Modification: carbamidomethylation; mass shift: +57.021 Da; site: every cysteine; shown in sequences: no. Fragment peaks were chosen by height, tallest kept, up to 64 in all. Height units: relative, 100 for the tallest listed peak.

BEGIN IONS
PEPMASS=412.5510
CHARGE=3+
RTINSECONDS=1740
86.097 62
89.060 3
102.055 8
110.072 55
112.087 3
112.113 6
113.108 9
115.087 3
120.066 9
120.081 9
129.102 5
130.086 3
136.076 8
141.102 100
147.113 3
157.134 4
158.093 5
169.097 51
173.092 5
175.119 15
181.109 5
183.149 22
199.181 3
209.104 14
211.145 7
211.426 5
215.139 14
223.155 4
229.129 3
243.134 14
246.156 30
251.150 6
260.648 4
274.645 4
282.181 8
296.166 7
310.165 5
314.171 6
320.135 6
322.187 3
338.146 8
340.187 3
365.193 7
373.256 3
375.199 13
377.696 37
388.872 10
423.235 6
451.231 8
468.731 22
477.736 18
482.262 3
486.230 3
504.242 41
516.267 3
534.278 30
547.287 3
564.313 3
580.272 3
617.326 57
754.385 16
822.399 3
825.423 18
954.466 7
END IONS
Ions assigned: 175.12 y1; 246.16 y2; 375.20 y3; 504.24 y4; 617.33 y5; 754.39 y6; 377.70 y6(2+); 825.42 y7; 954.47 y8; 477.74 y8(2+); 534.28 y9(2+); 169.10 b2; 282.18 b3; 482.26 b5; 310.17 b6(2+); 158.09 y1-NH3; 229.13 y2-NH3; 486.23 y4-H2O; 468.73 y8-H2O(2+); 141.10 a2; 181.11 int. AH-CO; 209.10 int. AH; 215.14 int. LE-CO; 223.16 int. HL-CO; 243.13 int. LE; 251.15 int. HL; 314.17 int. ALE; 320.14 int. EAH-H2O; 322.19 int. AHL; 338.15 int. EAH; 451.23 int. LEAH; 86.10 immonium L/I; 102.06 immonium E; 110.07 immonium H; 112.09 immonium R-NH3
Proposed peptide: [Delta:H(2)C(2)]-AALEAHLEEAR, probable, 85%; anything else, outside chance, 15%
PTMs: an acetaldehyde adduct on the N-terminus; Precursor error: +0.5 ppm; Share of listed intensity explained: 81%; Backbone bonds with an ion: 9 of 10; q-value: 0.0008; Species: Cupriavidus necator; Order not shown by the fragments: A1-A2

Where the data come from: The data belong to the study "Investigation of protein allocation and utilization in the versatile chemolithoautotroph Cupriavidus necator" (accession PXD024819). The sample was prepared from Cupriavidus necator H16. Recorded for this sample: strain: H16 (DSM 428); genome: GCA_000009285.2; material: whole cells; setting: chemostat steady state; medium: minimal medium, ammonium limitation (fructose carbon source); dilution rate: 0.25 per hour. The digest was prepared with trypsin. Tandem mass spectra were obtained on Q Exactive HF by means of HCD fragmentation.